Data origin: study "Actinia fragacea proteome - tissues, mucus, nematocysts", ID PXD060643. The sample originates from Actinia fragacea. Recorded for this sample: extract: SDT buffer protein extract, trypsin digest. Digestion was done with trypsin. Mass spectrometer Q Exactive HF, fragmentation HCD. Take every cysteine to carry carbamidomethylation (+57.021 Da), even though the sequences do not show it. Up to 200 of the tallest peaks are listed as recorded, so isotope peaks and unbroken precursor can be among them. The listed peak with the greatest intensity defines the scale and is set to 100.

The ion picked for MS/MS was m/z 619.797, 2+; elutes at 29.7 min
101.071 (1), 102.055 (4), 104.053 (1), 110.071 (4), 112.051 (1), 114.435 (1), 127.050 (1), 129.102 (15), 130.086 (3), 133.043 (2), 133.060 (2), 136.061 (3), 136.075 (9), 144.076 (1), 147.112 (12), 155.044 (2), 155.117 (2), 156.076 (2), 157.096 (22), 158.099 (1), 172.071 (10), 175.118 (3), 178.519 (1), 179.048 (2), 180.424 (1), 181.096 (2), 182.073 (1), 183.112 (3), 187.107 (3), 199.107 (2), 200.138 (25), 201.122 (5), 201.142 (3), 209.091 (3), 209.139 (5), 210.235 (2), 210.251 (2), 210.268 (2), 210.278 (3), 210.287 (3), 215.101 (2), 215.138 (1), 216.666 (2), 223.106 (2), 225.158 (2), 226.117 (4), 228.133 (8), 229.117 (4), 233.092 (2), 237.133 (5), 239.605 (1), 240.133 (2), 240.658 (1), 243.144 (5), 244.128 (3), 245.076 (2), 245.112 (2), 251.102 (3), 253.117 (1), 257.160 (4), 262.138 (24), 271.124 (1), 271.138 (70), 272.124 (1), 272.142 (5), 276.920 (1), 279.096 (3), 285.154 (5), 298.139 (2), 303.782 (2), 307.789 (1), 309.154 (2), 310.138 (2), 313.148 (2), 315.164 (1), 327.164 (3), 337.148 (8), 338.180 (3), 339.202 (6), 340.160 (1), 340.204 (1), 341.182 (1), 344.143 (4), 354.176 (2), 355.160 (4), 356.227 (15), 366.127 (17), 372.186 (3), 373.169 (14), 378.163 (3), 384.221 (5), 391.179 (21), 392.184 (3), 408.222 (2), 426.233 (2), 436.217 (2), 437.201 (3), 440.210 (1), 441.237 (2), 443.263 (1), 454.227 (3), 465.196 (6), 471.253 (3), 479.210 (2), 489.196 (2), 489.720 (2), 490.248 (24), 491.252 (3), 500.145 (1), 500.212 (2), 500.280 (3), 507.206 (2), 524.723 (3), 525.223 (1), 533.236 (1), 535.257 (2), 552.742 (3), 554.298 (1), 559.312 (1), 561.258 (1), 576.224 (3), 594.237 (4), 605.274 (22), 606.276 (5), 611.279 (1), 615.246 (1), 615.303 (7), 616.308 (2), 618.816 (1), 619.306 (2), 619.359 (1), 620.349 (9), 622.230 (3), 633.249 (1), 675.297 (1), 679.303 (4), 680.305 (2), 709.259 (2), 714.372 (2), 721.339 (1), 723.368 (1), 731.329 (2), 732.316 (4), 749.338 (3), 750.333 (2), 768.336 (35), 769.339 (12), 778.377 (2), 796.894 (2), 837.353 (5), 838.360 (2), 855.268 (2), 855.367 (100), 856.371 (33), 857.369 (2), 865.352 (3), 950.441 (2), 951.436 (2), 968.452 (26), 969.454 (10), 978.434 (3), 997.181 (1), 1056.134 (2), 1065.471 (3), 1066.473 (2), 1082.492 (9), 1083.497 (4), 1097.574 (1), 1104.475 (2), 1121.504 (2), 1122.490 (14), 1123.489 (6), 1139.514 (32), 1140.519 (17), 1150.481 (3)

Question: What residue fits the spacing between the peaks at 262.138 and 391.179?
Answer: The separation is 129.041, consistent with glutamate (E) at residue mass 129.043.

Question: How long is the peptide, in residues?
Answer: Residue count: 11.

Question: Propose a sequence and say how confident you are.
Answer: {"VGNLSYDVEDK": "almost certain"}

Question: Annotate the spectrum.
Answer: immonium E at 102.055 | a2 at 129.102 | y1-NH3 at 130.086 | immonium Y at 136.075 | internal GN-CO at 144.076 | y1 at 147.112 | b2 at 157.096 | b2 isotope at 158.099 | internal GN at 172.071 | internal LS-H2O at 183.112 | internal DV-CO at 187.107 | internal NL-CO at 200.138 | internal LS at 201.122 | internal NL-CO isotope at 201.142 | internal DV at 215.101 | internal SY-CO at 223.106 | internal NL at 228.133 | internal VE at 229.117 | internal SY-H2O at 233.092 | a3 at 243.144 | y2-H2O at 244.128 | internal ED at 245.076 | y2-NH3 at 245.112 | internal SY at 251.102 | y2 at 262.138 | b3 at 271.138 | b3 isotope at 272.142 | internal YD at 279.096 | internal GNL at 285.154 | internal NLS at 315.164 | internal DVE at 344.143 | a4 at 356.227 | internal SYD at 366.127 | internal GNLS at 372.186 | y3-H2O at 373.169 | internal YDV at 378.163 | b4 at 384.221 | y3 at 391.179 | y3 isotope at 392.184 | b5-NH3 at 454.227 | internal SYDV at 465.196 | b5 at 471.253 | internal LSYD at 479.210 | y4 at 490.248 | y4 isotope at 491.252 | internal YDVE at 507.206 | y9-NH3++ at 533.236 | y10-H2O++ at 561.258 | y5 at 605.274 | y5 isotope at 606.276 | parent-NH3++ at 611.279 | b7-H2O at 731.329 | b7-NH3 at 732.316 | b7 at 749.338 | y6 at 768.336 | y6 isotope at 769.339 | y7-H2O at 837.353 | y7-H2O isotope at 838.360 | y7 at 855.367 | y7 isotope at 856.371 | y7 2nd isotope at 857.369 | y8-H2O at 950.441 | y8-H2O isotope at 951.436 | y8 at 968.452 | y8 isotope at 969.454 | y9-NH3 at 1065.471 | y9-NH3 isotope at 1066.473 | y9 at 1082.492 | y9 isotope at 1083.497 | y10-H2O at 1121.504 | y10-NH3 at 1122.490 | y10-NH3 isotope at 1123.489 | y10 at 1139.514 | y10 isotope at 1140.519

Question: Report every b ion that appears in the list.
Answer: b2, b3, b4, b5 and b7.